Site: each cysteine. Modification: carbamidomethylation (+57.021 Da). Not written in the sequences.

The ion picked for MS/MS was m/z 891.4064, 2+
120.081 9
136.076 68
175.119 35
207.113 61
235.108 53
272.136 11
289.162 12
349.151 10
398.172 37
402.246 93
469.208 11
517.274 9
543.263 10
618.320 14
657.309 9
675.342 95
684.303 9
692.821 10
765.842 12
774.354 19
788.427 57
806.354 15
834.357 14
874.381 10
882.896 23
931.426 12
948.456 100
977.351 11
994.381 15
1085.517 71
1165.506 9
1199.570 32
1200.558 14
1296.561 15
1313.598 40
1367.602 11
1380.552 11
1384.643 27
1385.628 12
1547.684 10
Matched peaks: 175.12 = y1, 289.16 = y2, 402.25 = y3, 517.27 = y4, 618.32 = y5, 675.34 = y6, 788.43 = y7, 948.46 = y8, 1085.52 = y9, 543.26 = y9++, 1199.57 = y10, 1313.60 = y11, 657.31 = y11++, 1384.64 = y12, 692.82 = y12++, 1547.68 = y13, 774.35 = y13++, 235.11 = b2, 398.17 = b3, 469.21 = b4, 834.36 = b7, 994.38 = b8, 1380.55 = b12, 272.14 = y2-NH3, 931.43 = y8-NH3, 1296.56 = y11-NH3, 1367.60 = y12-NH3, 684.30 = y12-NH3++, 765.84 = y13-NH3++, 977.35 = b8-NH3, 207.11 = a2, 806.35 = a7, 882.90 = precursor-NH3++, 349.15 = internal YAN, 120.08 = imm(F), 136.08 = imm(Y)
Best candidate: SFYANNHCIGTDLNR, probability 0.99
Modifications: only the fixed ones
Formula: C75H112N24O25S
Monoisotopic mass: 1780.7951 Da
Precursor mass error: +1.8 ppm
Share of listed intensity explained: 96%
Bond coverage: 13 of 14
Order not shown by the fragments: S1-F2

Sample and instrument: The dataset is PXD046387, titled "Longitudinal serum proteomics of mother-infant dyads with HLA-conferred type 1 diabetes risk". Material from Homo sapiens was analysed. Sample conditions: material: serum; clinical group: HLA-conferred type 1 diabetes risk. Proteolytic enzyme: trypsin. MS instrument: Q Exactive HF | fragmentation: HCD.